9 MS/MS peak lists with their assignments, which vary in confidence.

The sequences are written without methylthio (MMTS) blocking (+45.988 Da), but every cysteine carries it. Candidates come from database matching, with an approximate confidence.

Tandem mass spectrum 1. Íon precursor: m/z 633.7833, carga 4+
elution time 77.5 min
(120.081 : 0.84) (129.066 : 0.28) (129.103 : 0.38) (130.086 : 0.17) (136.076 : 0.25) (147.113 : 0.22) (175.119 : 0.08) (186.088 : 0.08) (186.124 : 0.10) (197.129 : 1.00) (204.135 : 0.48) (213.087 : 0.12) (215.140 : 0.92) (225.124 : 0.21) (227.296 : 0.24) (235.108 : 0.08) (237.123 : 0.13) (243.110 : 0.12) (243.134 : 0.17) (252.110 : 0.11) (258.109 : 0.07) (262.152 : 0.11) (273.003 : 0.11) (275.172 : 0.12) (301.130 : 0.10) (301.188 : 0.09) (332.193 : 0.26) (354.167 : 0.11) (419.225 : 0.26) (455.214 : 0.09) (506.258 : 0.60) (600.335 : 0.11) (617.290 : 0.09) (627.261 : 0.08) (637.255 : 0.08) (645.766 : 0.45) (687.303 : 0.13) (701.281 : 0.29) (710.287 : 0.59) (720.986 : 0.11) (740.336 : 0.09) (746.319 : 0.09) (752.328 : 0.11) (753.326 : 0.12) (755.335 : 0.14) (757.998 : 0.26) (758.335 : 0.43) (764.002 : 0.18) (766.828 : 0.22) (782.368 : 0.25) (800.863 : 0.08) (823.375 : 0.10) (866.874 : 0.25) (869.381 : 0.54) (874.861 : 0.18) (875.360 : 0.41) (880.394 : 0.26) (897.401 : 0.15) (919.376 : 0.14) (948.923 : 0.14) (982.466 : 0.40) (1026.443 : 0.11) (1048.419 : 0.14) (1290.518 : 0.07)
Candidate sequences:
1. EIETYHNLLEGGQEDFESSGAGK with a sodium ion in place of a proton (+21.982 Da) (unlocalised) (prob. 0.90)
Species: Homo sapiens
Fragment assignments: 215.14 (a2), 120.08 (imm F), 506.26 (y6), 710.29 (y14^2), 869.38 (b7-18), 204.14 (y2), 645.77 (y13^2), 982.47 (b8-18), 129.10 (y1-18), 701.28 (y14-18^2), 129.07 (internal GA), 880.39 (y17^2), 419.23 (y5), 332.19 (y4), 136.08 (imm Y), 766.83 (y15^2), 147.11 (y1), 225.12 (b2-18), 764.00 (y21^3), 243.13 (b2), 130.09 (y1-17), 919.38 (y9), 1048.42 (y10), 948.92 (y18^2), 755.34 (b6-18), 687.30 (y19^3), 243.11 (internal GGQ), 275.17 (y3), 354.17 (b3-18), 720.99 (y20^3), 252.11 (internal HN), 301.13 (internal YH), 823.38 (y16^2), 186.12 (y2-18), 455.21 (b4-18), 186.09 (internal GQ), 637.26 (y13-17^2), 1290.52 (y13), 258.11 (internal QE)

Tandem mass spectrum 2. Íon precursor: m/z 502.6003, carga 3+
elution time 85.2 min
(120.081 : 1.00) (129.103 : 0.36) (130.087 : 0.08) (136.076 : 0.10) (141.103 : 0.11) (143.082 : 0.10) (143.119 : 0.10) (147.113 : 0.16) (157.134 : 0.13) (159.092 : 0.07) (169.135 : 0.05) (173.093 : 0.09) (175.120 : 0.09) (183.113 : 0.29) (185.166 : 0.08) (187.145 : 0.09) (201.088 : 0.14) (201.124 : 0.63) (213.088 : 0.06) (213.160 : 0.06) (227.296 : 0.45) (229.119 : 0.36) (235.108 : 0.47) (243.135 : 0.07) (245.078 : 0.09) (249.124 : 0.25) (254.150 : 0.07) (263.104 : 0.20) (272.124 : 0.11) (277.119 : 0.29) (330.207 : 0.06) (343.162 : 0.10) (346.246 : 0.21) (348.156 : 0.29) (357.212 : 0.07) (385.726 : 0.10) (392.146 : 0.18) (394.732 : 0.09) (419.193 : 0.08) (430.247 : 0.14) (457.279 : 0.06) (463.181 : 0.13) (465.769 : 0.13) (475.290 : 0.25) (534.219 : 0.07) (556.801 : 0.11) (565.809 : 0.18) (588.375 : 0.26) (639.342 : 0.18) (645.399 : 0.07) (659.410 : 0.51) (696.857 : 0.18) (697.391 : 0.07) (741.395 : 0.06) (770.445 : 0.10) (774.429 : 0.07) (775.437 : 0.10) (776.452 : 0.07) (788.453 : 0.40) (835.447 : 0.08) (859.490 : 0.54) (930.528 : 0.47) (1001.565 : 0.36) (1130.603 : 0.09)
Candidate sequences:
1. LDFEAAAEAIEK[Methyl]GK (prob. 0.85)
2. something else (prob. 0.15)
Fragment assignments: 120.08 (imm F), 201.12 (a2), 859.49 (y8), 659.41 (y6), 235.11 (internal DF-28), 930.53 (y9), 788.45 (y7), 1001.57 (y10), 129.10 (y1-18), 229.12 (b2), 348.16 (internal FEA), 277.12 (internal FE), 588.38 (y5), 475.29 (y4), 249.12 (internal FE-28), 346.25 (y3), 263.10 (internal DF), 639.34 (y12^2), 392.15 (internal DFE), 696.86 (y13^2), 565.81 (y11^2), 147.11 (y1), 201.09 (internal EA), 430.25 (y8^2), 465.77 (y9^2), 463.18 (internal DFEA), 272.12 (internal EAA), 556.80 (y11-18^2), 385.73 (y7-18^2), 343.16 (internal EAAA), 143.08 (internal AA), 770.45 (y7-18), 173.09 (internal EA-28), 394.73 (y7^2), 1130.60 (y11), 130.09 (y1-17), 419.19 (internal FEAA), 243.14 (internal IE), 330.21 (y6^2), 457.28 (y4-18)

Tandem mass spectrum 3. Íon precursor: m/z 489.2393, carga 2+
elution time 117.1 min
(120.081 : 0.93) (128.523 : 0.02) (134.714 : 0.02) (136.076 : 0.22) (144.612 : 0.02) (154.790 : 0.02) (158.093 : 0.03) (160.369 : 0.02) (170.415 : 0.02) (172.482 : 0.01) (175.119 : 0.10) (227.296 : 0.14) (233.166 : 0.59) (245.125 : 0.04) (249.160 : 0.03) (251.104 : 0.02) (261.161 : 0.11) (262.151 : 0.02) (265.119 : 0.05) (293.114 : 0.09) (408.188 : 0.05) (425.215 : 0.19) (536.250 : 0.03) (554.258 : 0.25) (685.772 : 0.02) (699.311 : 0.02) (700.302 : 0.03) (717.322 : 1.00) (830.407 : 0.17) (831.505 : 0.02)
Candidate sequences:
1. FLYEYSR (prob. 0.99)
Species: Bos taurus
Fragment assignments: 717.32 (y5), 120.08 (imm F), 233.17 (a2), 554.26 (y4), 136.08 (imm Y), 425.22 (y3), 830.41 (y6), 261.16 (b2), 175.12 (y1), 293.11 (internal YE), 265.12 (internal YE-28), 408.19 (y3-17), 245.13 (y2-17), 536.25 (y4-18), 700.30 (y5-17), 158.09 (y1-17), 699.31 (y5-18), 251.10 (internal YS), 262.15 (y2)

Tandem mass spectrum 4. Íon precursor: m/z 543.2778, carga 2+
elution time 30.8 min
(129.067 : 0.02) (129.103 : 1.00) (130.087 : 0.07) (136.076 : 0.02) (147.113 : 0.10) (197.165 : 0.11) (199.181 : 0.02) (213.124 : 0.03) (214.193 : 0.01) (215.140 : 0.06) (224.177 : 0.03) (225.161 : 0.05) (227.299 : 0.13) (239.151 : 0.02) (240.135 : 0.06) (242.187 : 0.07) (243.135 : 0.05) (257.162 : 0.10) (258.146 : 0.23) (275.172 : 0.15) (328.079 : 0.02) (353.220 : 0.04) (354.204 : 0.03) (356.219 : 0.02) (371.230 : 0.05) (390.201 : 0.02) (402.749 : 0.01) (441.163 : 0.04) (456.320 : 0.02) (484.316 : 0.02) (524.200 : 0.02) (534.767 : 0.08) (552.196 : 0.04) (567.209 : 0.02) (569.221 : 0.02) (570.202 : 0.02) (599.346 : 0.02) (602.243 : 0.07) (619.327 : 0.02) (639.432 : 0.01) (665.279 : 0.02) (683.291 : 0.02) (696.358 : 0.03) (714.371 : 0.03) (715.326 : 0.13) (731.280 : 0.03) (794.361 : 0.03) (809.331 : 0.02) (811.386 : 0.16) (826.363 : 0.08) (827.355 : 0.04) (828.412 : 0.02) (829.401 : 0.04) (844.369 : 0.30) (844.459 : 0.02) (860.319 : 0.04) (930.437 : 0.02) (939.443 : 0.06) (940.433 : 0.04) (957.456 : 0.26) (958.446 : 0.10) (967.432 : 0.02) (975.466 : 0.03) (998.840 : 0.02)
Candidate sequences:
1. KLEIDD[Dehydrated]DQK (prob. 0.55)
2. KLEIDDD[Dehydrated]QK (prob. 0.25)
3. KLEID[Dehydrated]DDQK (prob. 0.05)
Localization is not certain.
Fragment assignments for the leading candidate: 129.10 (y1-18), 844.37 (y7), 957.46 (y8), 258.15 (y2-17), 811.39 (b7), 275.17 (y2), 715.33 (y6), 147.11 (y1), 257.16 (y2-18), 534.77 (parent-17^2), 826.36 (y7-18), 602.24 (y5), 242.19 (b2), 130.09 (y1-17), 939.44 (b8), 215.14 (internal LE-28), 243.14 (internal LE), 225.16 (b2-17), 371.23 (b3), 441.16 (internal IDD[Dehydrated]D), 940.43 (y8-17), 353.22 (b3-18), 224.18 (b2-18), 696.36 (b6), 354.20 (b3-17), 794.36 (b7-17), 390.20 (y3), 599.35 (b5), 484.32 (b4), 328.08 (internal DD[Dehydrated]D), 356.22 (internal LEI), 456.32 (a4), 214.19 (a2)

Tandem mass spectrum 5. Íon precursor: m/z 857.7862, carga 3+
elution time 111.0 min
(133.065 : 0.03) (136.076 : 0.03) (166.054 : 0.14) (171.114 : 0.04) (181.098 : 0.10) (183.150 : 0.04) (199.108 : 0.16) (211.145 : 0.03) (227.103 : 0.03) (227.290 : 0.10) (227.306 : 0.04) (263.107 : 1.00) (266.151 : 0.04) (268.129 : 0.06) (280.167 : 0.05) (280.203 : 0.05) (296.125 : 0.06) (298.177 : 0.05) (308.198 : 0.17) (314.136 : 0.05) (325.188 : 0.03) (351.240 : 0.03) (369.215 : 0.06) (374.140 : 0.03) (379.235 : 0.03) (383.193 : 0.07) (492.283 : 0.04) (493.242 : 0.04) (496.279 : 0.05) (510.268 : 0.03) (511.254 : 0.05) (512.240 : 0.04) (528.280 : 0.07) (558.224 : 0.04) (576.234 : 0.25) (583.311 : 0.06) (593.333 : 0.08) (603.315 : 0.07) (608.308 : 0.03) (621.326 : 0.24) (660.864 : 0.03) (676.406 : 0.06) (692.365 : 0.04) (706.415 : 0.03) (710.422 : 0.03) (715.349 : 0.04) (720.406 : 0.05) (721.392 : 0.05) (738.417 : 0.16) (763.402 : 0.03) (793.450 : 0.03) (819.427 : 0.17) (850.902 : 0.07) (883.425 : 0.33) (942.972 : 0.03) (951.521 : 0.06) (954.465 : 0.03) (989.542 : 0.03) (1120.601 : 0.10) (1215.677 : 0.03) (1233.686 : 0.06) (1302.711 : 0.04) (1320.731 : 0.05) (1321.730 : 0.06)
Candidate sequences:
1. IGAATNPIPVADISPTVAPPIPSEPM[Oxidation] (prob. 0.90)
Fragment assignments: 263.11 (y2), 883.43 (y8), 576.23 (y5), 621.33 (internal PPIPSE), 819.43 (y8-64), 308.20 (internal PIP), 738.42 (b8), 199.11 (y2-64), 166.05 (y1), 1120.60 (b12), 593.33 (internal PIPVAD), 383.19 (internal PVAD), 528.28 (b6), 583.31 (internal PVADIS), 369.22 (internal PTVA), 1321.73 (b14 13C), 296.13 (internal PSE-18), 1233.69 (b13), 1320.73 (b14), 721.39 (b8-17), 280.17 (internal ISP-18), 496.28 (internal PVADI), 298.18 (internal ISP), 511.25 (b6-17), 314.14 (internal PSE), 720.41 (b8-18), 171.11 (b2), 183.15 (internal PI-28), 512.24 (y5-64), 1302.71 (b14-18), 492.28 (internal PPIPS), 558.22 (y5-18), 266.15 (internal APP), 374.14 (y3-18), 710.42 (a8), 954.47 (y9), 510.27 (b6-18), 325.19 (internal NPI), 379.24 (internal APPI), 227.10 (internal EP), 1215.68 (b13-18), 608.31 (b7-17), 211.15 (internal PI)

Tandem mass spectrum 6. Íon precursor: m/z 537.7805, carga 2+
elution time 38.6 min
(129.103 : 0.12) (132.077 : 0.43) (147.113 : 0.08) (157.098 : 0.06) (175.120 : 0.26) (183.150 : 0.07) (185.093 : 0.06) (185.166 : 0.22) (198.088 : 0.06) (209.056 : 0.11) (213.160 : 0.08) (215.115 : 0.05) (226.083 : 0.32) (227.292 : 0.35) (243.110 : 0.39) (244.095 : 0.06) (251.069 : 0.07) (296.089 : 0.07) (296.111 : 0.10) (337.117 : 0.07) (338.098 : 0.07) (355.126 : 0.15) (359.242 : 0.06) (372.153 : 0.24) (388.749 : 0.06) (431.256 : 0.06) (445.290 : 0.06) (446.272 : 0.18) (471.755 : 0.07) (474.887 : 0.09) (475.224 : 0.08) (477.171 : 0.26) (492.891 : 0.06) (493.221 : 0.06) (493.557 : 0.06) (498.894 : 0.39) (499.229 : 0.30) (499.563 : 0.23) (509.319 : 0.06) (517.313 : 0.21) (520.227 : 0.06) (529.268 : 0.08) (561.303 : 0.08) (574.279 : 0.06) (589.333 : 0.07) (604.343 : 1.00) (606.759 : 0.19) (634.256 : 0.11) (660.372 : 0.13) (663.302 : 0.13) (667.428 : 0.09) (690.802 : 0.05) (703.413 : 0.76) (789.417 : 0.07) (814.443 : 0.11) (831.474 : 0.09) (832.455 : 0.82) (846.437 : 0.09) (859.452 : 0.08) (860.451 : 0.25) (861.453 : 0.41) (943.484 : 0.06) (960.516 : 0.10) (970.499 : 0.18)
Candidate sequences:
1. NQQ[Deamidated]VSASALR (prob. 0.99)
Fragment assignments: 604.34 (y6), 832.46 (y8), 703.41 (y7), 243.11 (b2), 226.08 (b2-17), 175.12 (y1), 372.15 (b3), 517.31 (y5), 446.27 (y4), 355.13 (b3-17), 814.44 (y8-18), 960.52 (y9), 529.27 (parent-17^2), 471.76 (y9-18^2), 943.48 (y9-17), 359.24 (y3), 215.12 (a2)

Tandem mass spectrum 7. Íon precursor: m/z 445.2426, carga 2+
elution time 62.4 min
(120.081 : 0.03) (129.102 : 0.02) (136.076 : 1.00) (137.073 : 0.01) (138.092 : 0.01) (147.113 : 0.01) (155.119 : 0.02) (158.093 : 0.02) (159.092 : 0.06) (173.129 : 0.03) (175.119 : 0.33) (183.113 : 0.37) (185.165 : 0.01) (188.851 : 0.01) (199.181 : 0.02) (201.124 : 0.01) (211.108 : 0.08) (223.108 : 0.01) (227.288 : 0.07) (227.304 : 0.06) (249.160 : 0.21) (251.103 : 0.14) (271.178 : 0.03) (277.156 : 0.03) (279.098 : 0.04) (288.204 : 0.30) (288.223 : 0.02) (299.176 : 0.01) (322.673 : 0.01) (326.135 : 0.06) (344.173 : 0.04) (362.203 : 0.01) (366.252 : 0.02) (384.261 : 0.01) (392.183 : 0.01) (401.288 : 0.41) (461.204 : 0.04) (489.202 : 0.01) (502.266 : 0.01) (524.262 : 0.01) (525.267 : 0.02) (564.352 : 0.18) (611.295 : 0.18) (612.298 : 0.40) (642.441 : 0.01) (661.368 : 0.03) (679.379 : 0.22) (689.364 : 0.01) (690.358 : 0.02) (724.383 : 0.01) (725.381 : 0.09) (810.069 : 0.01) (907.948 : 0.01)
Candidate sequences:
1. [Glu->pyro-Glu]-EVDYLIR (prob. 0.65)
2. [Glu->pyro-Glu]-EVDYLLR (prob. 0.05)
3. something else (prob. 0.30)
The sequence fits with Ile and with Leu.
Fragment assignments for the leading candidate: 136.08 (imm Y), 401.29 (y3), 183.11 (a2), 175.12 (y1), 288.20 (y2), 679.38 (y5), 249.16 (internal YL-28), 564.35 (y4), 251.10 (internal DY-28), 211.11 (b2), 326.14 (b3), 461.20 (a4), 279.10 (internal DY), 271.18 (y2-17), 277.16 (internal YL), 661.37 (y5-18), 158.09 (y1-17), 384.26 (y3-17), 392.18 (internal DYL), 489.20 (b4)

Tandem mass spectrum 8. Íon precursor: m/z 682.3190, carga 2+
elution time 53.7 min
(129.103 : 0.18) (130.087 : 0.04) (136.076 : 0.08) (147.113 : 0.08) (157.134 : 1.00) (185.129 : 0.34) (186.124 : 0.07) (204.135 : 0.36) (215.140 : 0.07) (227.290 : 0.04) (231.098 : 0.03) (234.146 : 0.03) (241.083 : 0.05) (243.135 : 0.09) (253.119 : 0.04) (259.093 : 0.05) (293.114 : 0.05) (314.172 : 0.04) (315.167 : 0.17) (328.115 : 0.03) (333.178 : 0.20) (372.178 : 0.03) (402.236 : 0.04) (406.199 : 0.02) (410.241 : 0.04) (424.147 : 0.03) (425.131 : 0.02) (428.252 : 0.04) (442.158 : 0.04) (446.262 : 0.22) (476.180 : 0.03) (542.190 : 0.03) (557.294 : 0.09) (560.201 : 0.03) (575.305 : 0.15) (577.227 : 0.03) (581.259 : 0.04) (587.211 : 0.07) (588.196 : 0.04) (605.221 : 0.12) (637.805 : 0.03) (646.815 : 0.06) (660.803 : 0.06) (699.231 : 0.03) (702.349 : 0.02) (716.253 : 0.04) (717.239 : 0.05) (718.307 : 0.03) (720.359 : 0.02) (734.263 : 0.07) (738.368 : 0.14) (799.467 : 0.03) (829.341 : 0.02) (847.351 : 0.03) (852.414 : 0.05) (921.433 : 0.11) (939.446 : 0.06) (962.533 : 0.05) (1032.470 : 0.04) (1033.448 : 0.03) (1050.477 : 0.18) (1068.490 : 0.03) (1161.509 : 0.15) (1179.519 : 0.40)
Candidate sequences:
1. ALEE[Dehydrated]SNYELEGK (prob. 0.80)
2. ALEES[Dehydrated]NYELEGK (prob. 0.10)
Localization is not certain.
Species: Homo sapiens
Fragment assignments for the leading candidate: 157.13 (a2), 1179.52 (y10), 204.14 (y2), 185.13 (b2), 446.26 (y4), 333.18 (y3), 1050.48 (y9), 129.10 (y1-18), 315.17 (y3-18), 575.31 (y5), 1161.51 (y10-18), 738.37 (y6), 921.43 (y8-18), 557.29 (y5-18), 243.14 (internal LE), 136.08 (imm Y), 147.11 (y1), 186.12 (y2-18), 215.14 (internal LE-28), 939.45 (y8), 852.41 (y7), 293.11 (internal YE), 241.08 (internal EE[Dehydrated]), 442.16 (internal EE[Dehydrated]SN), 581.26 (y10-18^2), 130.09 (y1-17), 428.25 (y4-18), 1032.47 (y9-18), 314.17 (b3), 1033.45 (y9-17), 476.18 (internal E[Dehydrated]SNY), 637.81 (y11-18^2), 328.12 (internal EE[Dehydrated]S), 372.18 (internal ELE), 720.36 (y6-18), 406.20 (internal YEL)

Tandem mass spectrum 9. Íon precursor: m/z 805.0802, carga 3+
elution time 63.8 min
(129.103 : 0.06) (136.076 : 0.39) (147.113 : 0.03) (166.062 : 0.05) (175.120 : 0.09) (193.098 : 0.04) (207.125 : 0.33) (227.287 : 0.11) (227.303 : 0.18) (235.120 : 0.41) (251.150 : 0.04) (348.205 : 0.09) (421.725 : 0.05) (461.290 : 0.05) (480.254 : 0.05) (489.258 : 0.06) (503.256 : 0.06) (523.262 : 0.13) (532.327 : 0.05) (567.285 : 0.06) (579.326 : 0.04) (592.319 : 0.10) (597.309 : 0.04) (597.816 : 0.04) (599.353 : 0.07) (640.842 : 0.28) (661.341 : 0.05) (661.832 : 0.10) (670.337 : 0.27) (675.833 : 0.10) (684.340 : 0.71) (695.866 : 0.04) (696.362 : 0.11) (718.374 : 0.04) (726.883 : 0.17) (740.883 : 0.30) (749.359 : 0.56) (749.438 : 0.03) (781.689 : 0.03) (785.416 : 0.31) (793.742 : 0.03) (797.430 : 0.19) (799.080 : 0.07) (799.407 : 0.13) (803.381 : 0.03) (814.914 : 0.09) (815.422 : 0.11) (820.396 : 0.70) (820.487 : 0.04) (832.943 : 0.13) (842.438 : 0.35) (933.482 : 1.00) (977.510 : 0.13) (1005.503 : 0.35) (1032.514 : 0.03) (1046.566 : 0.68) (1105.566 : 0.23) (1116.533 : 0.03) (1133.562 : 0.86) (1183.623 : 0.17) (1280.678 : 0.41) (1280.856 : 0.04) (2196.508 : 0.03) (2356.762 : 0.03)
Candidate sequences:
1. KLVT[Formyl]EADGYQPHLIAPEQGYR (prob. 0.80)
2. something else (prob. 0.20)
Fragment assignments: 933.48 (y8), 1133.56 (b10), 684.34 (b12^2), 820.40 (y7), 1046.57 (y9), 749.36 (y6), 235.12 (internal PH), 1280.68 (y11), 136.08 (imm Y), 842.44 (b8), 1005.50 (b9), 207.13 (internal PH-28), 785.42 (b7), 740.88 (b13^2), 640.84 (y11^2), 1105.57 (a10), 797.43 (b14^2), 1183.62 (y10), 523.26 (y4), 832.94 (b15^2), 799.41 (parent-17^3), 696.36 (y12-17^2), 815.42 (y14^2 13C), 592.32 (y10^2), 675.83 (b12-17^2), 814.91 (y14^2), 175.12 (y1), 348.21 (internal PHL), 799.08 (parent-18^3), 599.35 (b5), 503.26 (b9^2), 567.29 (b10^2), 421.73 (b8^2), 532.33 (internal PHLIA), 461.29 (internal PHLI), 251.15 (internal HL), 695.87 (y12-18^2), 803.38 (y7-17), 1116.53 (b10-17)

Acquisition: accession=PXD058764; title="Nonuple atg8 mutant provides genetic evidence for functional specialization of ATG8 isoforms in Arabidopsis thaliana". The sample originates from Arabidopsis thaliana. Experimental condition: strain: Col-0; material: seedlings, 7-day-old; extract: streptavidin pull-down of biotinylated proteins, on-bead trypsin digest. Proteins were digested with trypsin. The fragmentation method was HCD, and the measurements were made on Orbitrap Exploris 480.